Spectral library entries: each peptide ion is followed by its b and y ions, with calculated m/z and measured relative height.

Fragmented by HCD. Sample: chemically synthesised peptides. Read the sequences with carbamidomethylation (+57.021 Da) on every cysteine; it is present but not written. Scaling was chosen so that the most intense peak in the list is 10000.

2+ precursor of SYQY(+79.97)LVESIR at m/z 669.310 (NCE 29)
BEGIN PEAKS
1087.518 | 3301 "y(8)"
963.386 | 600 "b(7)"
959.460 | 10000 "y(7)"
735.275 | 900 "b(5)"
716.430 | 5601 "y(6)"
625.794 | 2400 "y(9)++"
622.191 | 2700 "b(4)"
603.346 | 5601 "y(5)"
544.263 | 7002 "y(8)++"
504.278 | 6802 "y(4)"
379.161 | 1500 "b(3)"
375.235 | 5098 "y(3)"
251.103 | 2600 "b(2)"
175.119 | 2600 "y(1)"
END PEAKS

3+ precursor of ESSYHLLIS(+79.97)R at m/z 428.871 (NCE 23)
BEGIN PEAKS
604.236 | 700 "b(5)"
578.282 | 2100 "y(9)++"
568.285 | 1200 "y(4)"
534.766 | 10000 "y(8)++"
491.250 | 4099 "y(7)++"
455.201 | 3000 "y(3)"
409.718 | 1801 "y(6)++"
342.117 | 2600 "y(2)"
341.188 | 1801 "y(5)++"
228.104 | 2400 "y(3)++"
217.082 | 600 "b(2)"
175.119 | 1300 "y(1)"
END PEAKS

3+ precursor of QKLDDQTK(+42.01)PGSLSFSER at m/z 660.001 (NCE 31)
BEGIN PEAKS
1149.590 | 200 "y(10)"
999.511 | 700 "b(8)"
979.484 | 10000 "y(9)"
882.432 | 1801 "y(8)"
829.405 | 1500 "b(7)"
825.410 | 1100 "y(7)"
738.378 | 900 "y(6)"
728.357 | 200 "b(6)"
625.294 | 1899 "y(5)"
600.299 | 200 "b(5)"
538.262 | 600 "y(4)"
490.246 | 2900 "y(9)++"
485.272 | 300 "b(4)"
391.194 | 200 "y(3)"
175.119 | 500 "y(1)"
END PEAKS

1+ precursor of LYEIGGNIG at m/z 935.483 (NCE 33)
BEGIN PEAKS
860.451 | 600 "b(8)"
747.367 | 1300 "b(7)"
633.324 | 500 "b(6)"
576.303 | 300 "b(5)"
530.293 | 700 "y(6)"
519.281 | 800 "b(4)"
406.197 | 10000 "b(3)"
360.188 | 300 "y(4)"
303.166 | 300 "y(3)"
277.155 | 8398 "b(2)"
189.123 | 300 "y(2)"
END PEAKS

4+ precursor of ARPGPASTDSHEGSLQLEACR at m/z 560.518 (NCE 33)
BEGIN PEAKS
1263.571 | 208 "b(13)"
1162.552 | 208 "y(10)"
1077.507 | 417 "b(11)"
940.448 | 521 "b(10)"
853.416 | 1771 "b(9)"
852.919 | 521 "b(17)++"
845.378 | 208 "y(15)++"
801.862 | 208 "y(14)++"
796.377 | 5000 "b(16)++"
776.372 | 833 "y(6)"
732.347 | 2500 "b(15)++"
723.343 | 4583 "y(20)+++"
675.805 | 8438 "b(14)++"
650.309 | 729 "y(11)++"
648.313 | 10000 "y(5)"
637.342 | 417 "b(7)"
632.289 | 3438 "b(13)++"
603.779 | 2917 "b(12)++"
550.310 | 1146 "b(6)"
539.257 | 1459 "b(11)++"
535.229 | 10000 "y(4)"
479.272 | 208 "b(5)"
406.187 | 6772 "y(3)"
382.220 | 833 "b(4)"
335.150 | 1354 "y(2)"
324.660 | 312 "y(5)++"
319.174 | 521 "b(7)++"
275.658 | 1042 "b(6)++"
240.140 | 417 "b(5)++"
228.146 | 729 "b(2)"
175.119 | 2084 "y(1)"
END PEAKS

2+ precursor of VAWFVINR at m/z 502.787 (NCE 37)
BEGIN PEAKS
905.499 | 2000 "y(7)"
834.462 | 4199 "y(6)"
648.383 | 10000 "y(5)"
504.261 | 300 "b(4)"
501.314 | 6001 "y(4)"
402.246 | 2600 "y(3)"
357.192 | 600 "b(3)"
289.162 | 500 "y(2)"
175.119 | 1801 "y(1)"
171.113 | 1200 "b(2)"
END PEAKS

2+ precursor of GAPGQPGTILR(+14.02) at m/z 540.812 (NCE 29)
BEGIN PEAKS
952.557 | 400 "y(9)"
855.505 | 1200 "y(8)"
798.483 | 300 "y(7)"
670.425 | 10000 "y(6)"
573.372 | 400 "y(5)"
476.782 | 6802 "y(9)++"
415.303 | 100 "y(3)"
411.199 | 600 "b(5)"
399.745 | 100 "y(7)++"
335.716 | 300 "y(6)++"
302.219 | 300 "y(2)"
283.140 | 4600 "b(4)"
226.119 | 100 "b(3)"
189.135 | 700 "y(1)"
END PEAKS

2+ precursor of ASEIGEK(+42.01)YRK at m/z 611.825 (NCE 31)
BEGIN PEAKS
1064.573 | 1000 "y(8)"
935.531 | 2800 "y(7)"
822.447 | 10000 "y(6)"
765.425 | 1200 "y(5)"
636.383 | 1600 "y(4)"
576.306 | 1899 "y(9)++"
532.790 | 1100 "y(8)++"
468.269 | 2200 "y(7)++"
466.277 | 900 "y(3)"
411.727 | 800 "y(6)++"
401.203 | 200 "b(4)"
303.214 | 200 "y(2)"
288.119 | 2600 "b(3)"
159.076 | 800 "b(2)"
147.113 | 100 "y(1)"
END PEAKS

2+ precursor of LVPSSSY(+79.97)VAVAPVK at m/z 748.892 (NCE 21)
BEGIN PEAKS
1284.624 | 400 "y(12)"
642.815 | 10000 "y(12)++"
414.271 | 100 "y(4)"
213.160 | 200 "b(2)"
END PEAKS